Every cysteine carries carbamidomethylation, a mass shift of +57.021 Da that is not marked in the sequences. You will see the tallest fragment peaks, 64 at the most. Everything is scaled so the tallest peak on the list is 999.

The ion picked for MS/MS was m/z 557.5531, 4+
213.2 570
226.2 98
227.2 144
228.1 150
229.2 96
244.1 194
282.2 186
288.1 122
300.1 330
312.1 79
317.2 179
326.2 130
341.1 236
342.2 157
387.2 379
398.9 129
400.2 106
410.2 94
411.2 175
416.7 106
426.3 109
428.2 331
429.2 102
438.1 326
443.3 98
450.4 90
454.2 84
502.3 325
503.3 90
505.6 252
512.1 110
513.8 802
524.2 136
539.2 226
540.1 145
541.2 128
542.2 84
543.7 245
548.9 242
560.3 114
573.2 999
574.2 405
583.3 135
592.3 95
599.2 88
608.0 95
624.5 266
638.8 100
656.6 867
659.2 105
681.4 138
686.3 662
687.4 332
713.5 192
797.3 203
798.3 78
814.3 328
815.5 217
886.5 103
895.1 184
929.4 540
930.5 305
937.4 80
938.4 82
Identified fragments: 450.4 is y3, 543.7 is y9^2, 608.0 is y10^2, 656.6 is y11^2, 438.1 is y11^3, 713.5 is y12^2, 895.1 is y15^2, 213.2 is b2, 326.2 is b3
Best candidate: IVILDTFNPQGSHLEIM[+15.9949]RK
Estimated probability: 99%
Could also be: -
Modifications: oxidation on M17; Formula: C99H163N27O29S; Theoretical neutral mass: 2226.1831 Da; Precursor error: +0.1 ppm; Protein's organism: Bacillus subtilis; Stretches of unproven order: I1-V2, D5-F7, G11-I16, M17-K19

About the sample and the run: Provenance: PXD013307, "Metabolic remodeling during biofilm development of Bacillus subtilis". The biological source of the sample is Bacillus subtilis subsp. subtilis NCIB 3610 = ATCC 6051 = DSM 10. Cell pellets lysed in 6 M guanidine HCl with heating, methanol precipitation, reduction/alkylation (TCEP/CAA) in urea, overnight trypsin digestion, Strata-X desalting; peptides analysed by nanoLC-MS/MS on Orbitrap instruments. Experimental condition: strain: NCIB 3610; material: pellicle biofilm cells; time: 28 h. Enzymatic digestion was performed using trypsin. MS/MS fragmentation: HCD. Fragment tolerance: 0.5 m/z.